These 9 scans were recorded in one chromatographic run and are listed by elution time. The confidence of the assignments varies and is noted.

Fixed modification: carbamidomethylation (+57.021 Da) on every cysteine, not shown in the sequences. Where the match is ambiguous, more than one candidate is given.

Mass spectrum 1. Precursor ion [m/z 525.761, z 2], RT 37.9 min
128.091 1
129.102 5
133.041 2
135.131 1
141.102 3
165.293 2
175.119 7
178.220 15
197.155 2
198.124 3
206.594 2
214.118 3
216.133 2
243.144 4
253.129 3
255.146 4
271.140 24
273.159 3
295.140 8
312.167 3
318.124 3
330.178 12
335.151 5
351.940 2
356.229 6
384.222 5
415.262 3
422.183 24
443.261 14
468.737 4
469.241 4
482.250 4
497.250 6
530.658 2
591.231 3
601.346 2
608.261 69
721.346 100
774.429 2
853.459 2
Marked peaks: 175.119: y1 +R | 335.151: y2 +C | 422.183: y3 +S | 608.261: y4 +W | 721.346: y5 +I | 482.250: y6++ +K(gg) | 330.178: b2 +SK(gg) | 443.261: b3 +I | 318.124: y2-NH3 | 591.231: y4-NH3 | 312.167: b2-H2O | 356.229: int(K(gg)I) | 133.041: immonium C(cam)
Interpretation: SK(gg)IWSCR [secure, 99%]
Chemical formula: C44H71N15O13S
Bonds covered: 6 of 6
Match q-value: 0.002
Taxon: Homo sapiens

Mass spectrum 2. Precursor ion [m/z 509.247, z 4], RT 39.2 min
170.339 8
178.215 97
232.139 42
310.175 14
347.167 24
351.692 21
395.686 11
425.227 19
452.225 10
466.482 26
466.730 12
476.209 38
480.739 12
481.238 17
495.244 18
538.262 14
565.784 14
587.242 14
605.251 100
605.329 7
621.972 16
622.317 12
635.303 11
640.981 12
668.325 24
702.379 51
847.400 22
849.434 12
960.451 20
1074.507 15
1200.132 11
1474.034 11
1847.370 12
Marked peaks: 232.139: y2 +GR | 347.167: y3 +D | 476.209: y4 +E | 605.251: y5 +E | 847.400: y6 +K(gg) | 960.451: b7 | 1074.507: b8 +N | 587.242: y5-H2O
Interpretation: DK(gg)RPEGYNLK(gg)EEDGR [probable, 85%]; else another sequence or form [outside chance, 15%]
Chemical formula: C83H132N28O32
Bonds covered: 7 of 14
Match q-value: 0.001
Taxon: Homo sapiens

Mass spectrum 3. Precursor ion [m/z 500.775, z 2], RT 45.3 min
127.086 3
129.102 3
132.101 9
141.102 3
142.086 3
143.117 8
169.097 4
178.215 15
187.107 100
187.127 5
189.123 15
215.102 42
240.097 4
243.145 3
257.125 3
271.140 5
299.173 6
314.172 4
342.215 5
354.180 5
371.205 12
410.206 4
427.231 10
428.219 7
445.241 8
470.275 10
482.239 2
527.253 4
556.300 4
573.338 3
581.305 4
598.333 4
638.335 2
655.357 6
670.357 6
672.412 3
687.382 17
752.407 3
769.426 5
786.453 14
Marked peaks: 132.101: y1 +L | 189.123: y2 +G | 445.241: y4 +QQ | 687.382: y5 +K(gg) | 786.453: y6 +V | 215.102: b2 +DV | 314.172: b3 +V | 556.300: b4 +K(gg) | 299.173: y3-H2O | 427.231: y4-H2O | 428.219: y4-NH3 | 670.357: y5-NH3 | 769.426: y6-NH3 | 187.107: a2 | 257.125: int(QQ) | 342.215: int(VK(gg)) | 371.205: int(K(gg)Q) | 470.275: int(VK(gg)Q) | 598.333: int(VK(gg)QQ)
Interpretation: DVVK(gg)QQGL [secure, 99%]
Chemical formula: C42H73N13O15
Bonds covered: 5 of 7
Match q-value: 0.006
Taxon: Homo sapiens

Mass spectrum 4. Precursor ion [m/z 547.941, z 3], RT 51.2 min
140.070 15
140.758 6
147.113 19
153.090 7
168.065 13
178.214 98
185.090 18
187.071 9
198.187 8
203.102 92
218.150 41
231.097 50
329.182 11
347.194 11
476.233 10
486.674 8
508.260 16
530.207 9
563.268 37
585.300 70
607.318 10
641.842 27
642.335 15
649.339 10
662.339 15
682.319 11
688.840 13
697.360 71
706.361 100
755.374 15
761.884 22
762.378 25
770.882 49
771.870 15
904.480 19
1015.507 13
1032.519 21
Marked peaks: 147.113: y1 +K | 218.150: y2 +A | 347.194: y3 +E | 476.233: y4 +E | 563.268: y5 +S | 662.339: y6 +V | 904.480: y7 +K(gg) | 1032.519: y8 +Q | 585.300: y9++ +H | 641.842: y10++ +L | 706.361: y11++ +E | 770.882: y12++ +E | 231.097: b2 +TE | 329.182: y3-H2O | 1015.507: y8-NH3 | 508.260: y8-NH3++ | 697.360: y11-H2O++ | 761.884: y12-H2O++ | 762.378: y12-NH3++ | 203.102: a2
Interpretation: TEELHQK(gg)VSEEAK [secure, 99%]
Chemical formula: C68H112N20O27
Bonds covered: 12 of 12
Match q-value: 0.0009
Taxon: Homo sapiens

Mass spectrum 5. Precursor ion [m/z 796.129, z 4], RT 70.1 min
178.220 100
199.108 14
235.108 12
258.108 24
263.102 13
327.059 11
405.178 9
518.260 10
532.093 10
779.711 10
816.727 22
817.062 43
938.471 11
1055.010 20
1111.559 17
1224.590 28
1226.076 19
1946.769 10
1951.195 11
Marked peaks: no ion series assigned
Interpretation: unknown

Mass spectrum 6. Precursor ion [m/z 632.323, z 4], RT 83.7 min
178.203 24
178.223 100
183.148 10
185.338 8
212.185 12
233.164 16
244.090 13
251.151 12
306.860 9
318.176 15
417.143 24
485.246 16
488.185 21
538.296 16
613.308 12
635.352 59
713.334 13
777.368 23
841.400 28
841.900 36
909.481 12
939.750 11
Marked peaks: 538.296: y4 | 635.352: y5 +P | 318.176: y5++ | 251.151: b2 +LH | 713.334: b11++ | 777.368: b12++ +Q | 841.400: b14++ +AG | 841.900: b14++ isotope
Interpretation: LHAWFSW(diox)LHQSQAGPLPLSYR [outside chance, 20%]; else LHAW(diox)FSWLHQSQAGPLPLSYR [outside chance, 20%]; else another sequence or form [uncertain, 60%]

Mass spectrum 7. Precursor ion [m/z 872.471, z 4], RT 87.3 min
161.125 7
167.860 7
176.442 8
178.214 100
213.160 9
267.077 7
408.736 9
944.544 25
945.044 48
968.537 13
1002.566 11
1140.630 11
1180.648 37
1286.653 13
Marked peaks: 1140.630: y9 | 944.544: y16++ | 1180.648: y20++ | 213.160: b2 +LV | 945.044: y16++ isotope
Interpretation: LVQN(deam)GTEPSSLPFLDPNARPLVPEVSIK(gg)TPR [uncertain, 55%]; else another sequence or form [uncertain, 45%]

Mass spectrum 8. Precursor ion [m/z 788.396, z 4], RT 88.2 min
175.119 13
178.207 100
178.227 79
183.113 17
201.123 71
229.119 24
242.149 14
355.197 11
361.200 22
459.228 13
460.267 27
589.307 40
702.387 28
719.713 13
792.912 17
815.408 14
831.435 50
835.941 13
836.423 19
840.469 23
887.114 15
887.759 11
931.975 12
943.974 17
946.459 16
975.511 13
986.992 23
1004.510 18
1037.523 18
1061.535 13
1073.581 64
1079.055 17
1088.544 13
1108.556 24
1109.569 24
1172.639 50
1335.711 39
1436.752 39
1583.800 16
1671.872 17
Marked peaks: 175.119: y1 +R | 361.200: y2 +W | 460.267: y3 +V | 589.307: y4 +E | 702.387: y5 +I | 831.435: y6 +E | 1073.581: y7 +K(gg) | 1172.639: y8 +V | 1335.711: y9 +Y | 1436.752: y10 +T | 1583.800: y11 +F | 835.941: y12++ +S | 986.992: y16++ | 1037.523: y17++ +T | 229.119: b2 +EV | 459.228: b4-H2O | 815.408: b6-H2O | 946.459: b7-H2O | 201.123: a2
Interpretation: EVFTK(gg)NMLTSSGASFTYVK(gg)EIEVWR [probable, 90%]
Chemical formula: C141H216N36O44S
Bonds covered: 15 of 24
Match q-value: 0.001
Taxon: Homo sapiens

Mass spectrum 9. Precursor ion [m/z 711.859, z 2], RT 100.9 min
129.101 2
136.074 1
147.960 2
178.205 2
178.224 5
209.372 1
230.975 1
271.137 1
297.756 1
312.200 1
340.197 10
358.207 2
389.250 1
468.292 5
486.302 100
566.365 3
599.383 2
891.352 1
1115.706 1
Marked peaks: no ion series assigned
Interpretation: none found

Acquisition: The biological material was derived from Homo sapiens. Sample details: strain: HEK293T; material: cells; genotype: mysterin RING finger and RZ finger mutant (H4014N/H4509A) overexpression; extract: K-ε-GG ubiquitin remnant peptide enrichment. The enzyme used for digestion was trypsin. Spectra from Orbitrap Fusion Lumos, fragmentation method HCD.